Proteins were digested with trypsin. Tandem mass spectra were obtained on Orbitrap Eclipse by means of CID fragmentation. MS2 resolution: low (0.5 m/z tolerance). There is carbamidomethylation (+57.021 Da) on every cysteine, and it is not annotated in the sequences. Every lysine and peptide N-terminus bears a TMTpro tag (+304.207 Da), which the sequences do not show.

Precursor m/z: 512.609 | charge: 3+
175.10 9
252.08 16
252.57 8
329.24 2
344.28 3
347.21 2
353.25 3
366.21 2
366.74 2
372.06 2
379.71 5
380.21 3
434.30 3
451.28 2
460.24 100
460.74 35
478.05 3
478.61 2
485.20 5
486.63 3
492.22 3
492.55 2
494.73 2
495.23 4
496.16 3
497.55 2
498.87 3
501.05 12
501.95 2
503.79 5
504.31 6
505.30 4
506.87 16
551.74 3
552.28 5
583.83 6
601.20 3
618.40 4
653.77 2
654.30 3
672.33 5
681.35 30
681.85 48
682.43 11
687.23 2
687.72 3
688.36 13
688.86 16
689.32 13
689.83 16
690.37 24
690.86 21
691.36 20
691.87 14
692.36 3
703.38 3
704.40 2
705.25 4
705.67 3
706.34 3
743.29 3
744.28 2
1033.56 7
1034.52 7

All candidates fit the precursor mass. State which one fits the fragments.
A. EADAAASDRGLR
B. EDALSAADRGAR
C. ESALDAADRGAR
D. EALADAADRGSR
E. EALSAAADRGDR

Option E, EALSAAADRGDR. Count of matched b and y ions: 8 for A, 5 for B, 5 for C, 8 for D and 12 for E.

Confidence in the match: 99%
Assigned peaks: b11++ (681.85) | precursor-H2O+++ (506.87) | y4++ (252.08) | b4-NH3+ (688.36) | y1+ (175.10) | b8+ (1033.56) | y4-H2O+ (485.20) | b3+ (618.40) | y11++ (551.74) | b1+ (434.30) | y7-NH3+ (743.29) | y3-H2O+ (329.24) | y3+ (347.21)